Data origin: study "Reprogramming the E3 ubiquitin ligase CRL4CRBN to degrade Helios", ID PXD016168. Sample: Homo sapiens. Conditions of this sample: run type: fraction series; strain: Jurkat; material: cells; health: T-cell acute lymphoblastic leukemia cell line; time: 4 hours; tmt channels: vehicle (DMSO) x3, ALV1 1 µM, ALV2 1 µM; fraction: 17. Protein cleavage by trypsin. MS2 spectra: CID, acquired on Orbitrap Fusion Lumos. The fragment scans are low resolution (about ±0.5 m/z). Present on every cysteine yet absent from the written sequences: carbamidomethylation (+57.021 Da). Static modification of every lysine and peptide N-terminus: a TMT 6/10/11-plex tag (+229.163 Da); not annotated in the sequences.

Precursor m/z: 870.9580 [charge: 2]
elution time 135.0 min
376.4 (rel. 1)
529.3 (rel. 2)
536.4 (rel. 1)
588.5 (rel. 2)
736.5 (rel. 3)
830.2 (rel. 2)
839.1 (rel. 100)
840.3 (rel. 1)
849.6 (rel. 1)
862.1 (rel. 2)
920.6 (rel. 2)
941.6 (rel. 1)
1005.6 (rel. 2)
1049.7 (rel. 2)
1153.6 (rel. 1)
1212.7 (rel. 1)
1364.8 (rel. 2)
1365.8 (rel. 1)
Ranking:
1. M[Oxidation]WEEAISLCK (very likely)
PTMs: oxidation on M1 | Calculated monoisotopic mass: 1739.8992 Da | Intensity explained: 6% | Cleavages seen: 3 of 9 | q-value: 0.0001 | Taxon: Homo sapiens | Order not fixed by the main ion series: M1-I6, S7-L8
Assignments:
736.5  y(4)
1005.6  b(6)
376.4  y(1)
536.4  y(2)